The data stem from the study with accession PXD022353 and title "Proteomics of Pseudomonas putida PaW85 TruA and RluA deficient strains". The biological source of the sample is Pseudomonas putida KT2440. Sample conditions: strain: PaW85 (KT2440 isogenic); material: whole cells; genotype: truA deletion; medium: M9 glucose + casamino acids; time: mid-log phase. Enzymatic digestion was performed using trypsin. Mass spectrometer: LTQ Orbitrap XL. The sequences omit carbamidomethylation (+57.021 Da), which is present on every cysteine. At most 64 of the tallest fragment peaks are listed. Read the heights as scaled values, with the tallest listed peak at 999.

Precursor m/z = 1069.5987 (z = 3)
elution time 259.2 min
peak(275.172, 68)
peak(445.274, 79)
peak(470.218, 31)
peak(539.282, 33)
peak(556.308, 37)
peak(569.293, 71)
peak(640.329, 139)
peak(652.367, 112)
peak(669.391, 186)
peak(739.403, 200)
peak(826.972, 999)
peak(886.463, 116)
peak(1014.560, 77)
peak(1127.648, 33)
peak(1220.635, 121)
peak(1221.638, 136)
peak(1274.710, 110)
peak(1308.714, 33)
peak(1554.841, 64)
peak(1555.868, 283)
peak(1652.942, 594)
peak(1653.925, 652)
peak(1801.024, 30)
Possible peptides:
1) GLSNLALPSGVEVAVFPPALFINQVIDGLAGK - 0.90
Mods: none
Formula: C149H240N36O42
Monoisotopic mass: 3205.7751 Da
Precursor error: -0.3 ppm
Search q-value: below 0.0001
Taxon: Pseudomonas putida
Observed mass: 3205.774 Da
Peak annotations:
peak(275.172, 68) [y3]
peak(445.274, 79) [y5]
peak(470.218, 31) [?]
peak(539.282, 33) [b6-NH3]
peak(556.308, 37) [b6]
peak(569.293, 71) [int PSGVEV]
peak(640.329, 139) [?]
peak(652.367, 112) [b7-NH3]
peak(669.391, 186) [b7]
peak(739.403, 200) [?]
peak(826.972, 999) [y16++]
peak(886.463, 116) [?]
peak(1014.560, 77) [y10]
peak(1127.648, 33) [y11]
peak(1220.635, 121) [b13-NH3]
peak(1221.638, 136) [b13-NH3 13C]
peak(1274.710, 110) [y12]
peak(1308.714, 33) [b14]
peak(1554.841, 64) [b16]
peak(1555.868, 283) [y15]
peak(1652.942, 594) [y16]
peak(1653.925, 652) [?]
peak(1801.024, 30) [?]